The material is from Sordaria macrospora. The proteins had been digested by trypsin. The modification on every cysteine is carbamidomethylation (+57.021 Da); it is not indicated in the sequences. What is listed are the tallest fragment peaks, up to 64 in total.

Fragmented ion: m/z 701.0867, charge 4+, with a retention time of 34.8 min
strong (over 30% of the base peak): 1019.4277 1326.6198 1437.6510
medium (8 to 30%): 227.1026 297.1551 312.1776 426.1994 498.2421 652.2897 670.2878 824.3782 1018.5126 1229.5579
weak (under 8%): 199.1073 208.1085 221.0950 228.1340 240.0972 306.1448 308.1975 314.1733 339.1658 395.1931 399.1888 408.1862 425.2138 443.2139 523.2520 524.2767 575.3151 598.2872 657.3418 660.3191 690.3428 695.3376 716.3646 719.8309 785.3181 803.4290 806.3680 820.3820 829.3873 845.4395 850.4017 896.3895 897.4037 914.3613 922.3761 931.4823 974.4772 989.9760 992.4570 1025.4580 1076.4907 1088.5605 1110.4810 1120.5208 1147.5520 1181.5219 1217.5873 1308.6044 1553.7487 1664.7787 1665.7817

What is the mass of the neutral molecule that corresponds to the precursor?
M = (m/z − 1.00728) × 4 = 2800.318 Da.

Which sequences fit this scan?
TAPEPAQEPAQQVQPPLPHDGN(deam)GEHR
How sure: high, 98%

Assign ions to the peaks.
199.11: int PE-CO
227.10: int PE
228.13: int QV
297.16: int PAQ
308.20: int PPL
312.18: y2
395.19: int APEP
399.19: b4
425.21: int PAQQ
426.20: int EPAQ
498.24: y4
523.25: int PEPAQ
652.29: int PEPAQE
670.29: y6
695.34: b7
785.32: y7
806.37: b8-H2O
824.38: b8
922.38: y8
992.46: b10
1019.43: y9
1120.52: b11
1229.56: y11
1308.60: y12-H2O
1326.62: y12
1437.65: y13-NH3
1553.75: y14
1664.78: y15-NH3
1665.78: y15-NH3 iso1

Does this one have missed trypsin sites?
None.